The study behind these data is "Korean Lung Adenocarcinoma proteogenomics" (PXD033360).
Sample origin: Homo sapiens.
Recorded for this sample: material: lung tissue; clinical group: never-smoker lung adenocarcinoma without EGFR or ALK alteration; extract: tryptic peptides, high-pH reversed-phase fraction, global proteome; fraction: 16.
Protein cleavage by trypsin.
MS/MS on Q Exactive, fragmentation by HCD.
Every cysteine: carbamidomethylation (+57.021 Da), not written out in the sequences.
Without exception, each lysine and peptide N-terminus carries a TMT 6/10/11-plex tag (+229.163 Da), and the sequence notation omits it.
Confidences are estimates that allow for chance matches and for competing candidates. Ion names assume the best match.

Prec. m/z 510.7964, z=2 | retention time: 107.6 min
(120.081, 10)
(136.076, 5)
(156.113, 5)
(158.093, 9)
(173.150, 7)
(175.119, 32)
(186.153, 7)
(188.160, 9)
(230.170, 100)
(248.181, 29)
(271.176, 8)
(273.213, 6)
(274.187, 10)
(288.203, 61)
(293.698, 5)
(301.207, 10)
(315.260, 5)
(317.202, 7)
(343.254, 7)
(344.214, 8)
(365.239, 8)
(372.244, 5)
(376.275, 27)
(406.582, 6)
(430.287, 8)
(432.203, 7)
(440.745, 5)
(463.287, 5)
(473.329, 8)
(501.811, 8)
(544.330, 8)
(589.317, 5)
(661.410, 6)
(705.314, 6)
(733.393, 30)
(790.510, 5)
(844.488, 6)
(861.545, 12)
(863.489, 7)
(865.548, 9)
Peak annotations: 175.119 -> y1 +R; 288.203 -> y2 +L; 343.254 -> b1 +L; 430.287 -> b2 +S; 733.393 -> b5 +STD; 158.093 -> y1-NH3; 271.176 -> y2-NH3; 315.260 -> a1; 230.170 -> whole tag
Peptide call: LSSTDLR
Conf.: 90%
Formula: C40[13C]4H78N11[15N]O15 | Monoisotopic mass: 1019.5814 Da | Precursor mass error: -3.1 ppm | From protein: SH2 domain-containing protein 3C (SH2D3C, Q8N5H7) | Residues: 210-216 | Species: Homo sapiens | Measured neutral mass: 1019.578 Da